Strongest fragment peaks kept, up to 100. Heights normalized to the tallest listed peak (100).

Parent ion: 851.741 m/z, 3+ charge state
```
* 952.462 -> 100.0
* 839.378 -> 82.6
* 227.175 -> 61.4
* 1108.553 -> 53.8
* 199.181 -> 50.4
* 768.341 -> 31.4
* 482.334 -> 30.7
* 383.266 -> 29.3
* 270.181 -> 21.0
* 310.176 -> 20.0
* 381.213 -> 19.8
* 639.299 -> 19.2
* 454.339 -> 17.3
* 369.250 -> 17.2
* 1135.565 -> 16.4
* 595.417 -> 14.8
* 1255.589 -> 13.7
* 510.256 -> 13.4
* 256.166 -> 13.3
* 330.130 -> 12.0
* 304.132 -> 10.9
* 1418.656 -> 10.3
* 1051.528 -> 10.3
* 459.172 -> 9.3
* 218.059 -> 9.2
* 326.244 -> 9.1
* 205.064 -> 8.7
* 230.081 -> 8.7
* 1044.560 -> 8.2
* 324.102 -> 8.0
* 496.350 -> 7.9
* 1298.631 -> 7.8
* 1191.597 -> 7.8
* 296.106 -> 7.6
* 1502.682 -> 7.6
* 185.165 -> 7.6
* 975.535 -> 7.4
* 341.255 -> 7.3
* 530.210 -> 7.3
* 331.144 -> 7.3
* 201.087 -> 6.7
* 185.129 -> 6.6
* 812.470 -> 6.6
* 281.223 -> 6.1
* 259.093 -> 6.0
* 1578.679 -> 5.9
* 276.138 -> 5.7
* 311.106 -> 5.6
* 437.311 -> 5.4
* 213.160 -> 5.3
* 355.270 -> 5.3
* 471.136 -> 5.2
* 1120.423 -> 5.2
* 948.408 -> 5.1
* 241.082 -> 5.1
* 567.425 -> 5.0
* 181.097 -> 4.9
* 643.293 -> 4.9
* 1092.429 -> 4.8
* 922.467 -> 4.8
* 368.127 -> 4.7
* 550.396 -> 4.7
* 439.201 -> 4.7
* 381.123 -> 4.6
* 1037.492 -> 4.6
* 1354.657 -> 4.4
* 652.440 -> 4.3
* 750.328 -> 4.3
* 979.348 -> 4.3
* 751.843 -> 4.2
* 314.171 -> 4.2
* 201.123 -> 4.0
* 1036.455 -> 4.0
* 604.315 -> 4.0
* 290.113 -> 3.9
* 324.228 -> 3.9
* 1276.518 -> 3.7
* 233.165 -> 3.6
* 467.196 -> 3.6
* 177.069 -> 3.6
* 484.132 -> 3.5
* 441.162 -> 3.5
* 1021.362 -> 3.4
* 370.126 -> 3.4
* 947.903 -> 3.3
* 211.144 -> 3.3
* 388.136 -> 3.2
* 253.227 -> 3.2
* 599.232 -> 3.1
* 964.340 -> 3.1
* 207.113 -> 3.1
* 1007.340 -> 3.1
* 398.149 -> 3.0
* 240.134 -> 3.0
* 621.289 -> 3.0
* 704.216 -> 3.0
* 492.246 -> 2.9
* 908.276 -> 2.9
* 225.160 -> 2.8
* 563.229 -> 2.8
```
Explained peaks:
177.069	internal M[+15.9949]G-CO
185.129	internal IA
185.165	internal LV-CO
199.181	a2
201.087	internal AE
205.064	internal M[+15.9949]G
213.160	internal LV
218.059	internal GC[+57.0215]
227.175	b2
241.082	internal EE-H2O
256.166	internal VGV
259.093	internal EE
270.181	internal LVG
296.106	internal C[+57.0215]Y-CO
304.132	internal M[+15.9949]GV
310.176	y2
311.106	internal YM[+15.9949]
314.171	internal IAE
324.102	internal C[+57.0215]Y
326.244	b3
330.130	internal AEE
331.144	internal LGC[+57.0215]
355.270	a4
368.127	internal YM[+15.9949]G
369.250	internal LVGV
370.126	internal EEE-H2O
381.123	internal GC[+57.0215]Y
381.213	y3
383.266	b4
388.136	internal EEE
454.339	a5
459.172	internal AEEE
467.196	internal YM[+15.9949]GV
471.136	internal C[+57.0215]YM[+15.9949]
482.334	b5
484.132	internal C[+57.0215]YC[+57.0215]
492.246	y4-H2O
510.256	y4
567.425	a6
595.417	b6
621.289	y5-H2O
639.299	y5
652.440	b7
750.328	y6-H2O
768.341	y6
812.470	b8
839.378	y7
952.462	y8
975.535	b9
1051.528	y9
1108.553	y10
1135.565	b10
1191.597	y11-CH4SO
1255.589	y11
1298.631	b11
1354.657	y12-CH4SO
1418.656	y12
1502.682	b13
1578.679	y13
First choice: LLVGVLGC[+57.0215]YC[+57.0215]YM[+15.9949]GVIAEEEAYK, probability 0.99
Molecular formula: C114H177N25O35S3
Monoisotopic mass: 2552.2001 Da
Share of listed intensity explained: 83%
Taxon: Homo sapiens
Order not shown by the fragments: Y21-K22

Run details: The sample material stems from Homo sapiens. Digestion enzyme: trypsin. Run on Orbitrap Exploris 480. Multiply charged fragments may be listed at their singly charged m/z, since the data were charge-deconvoluted.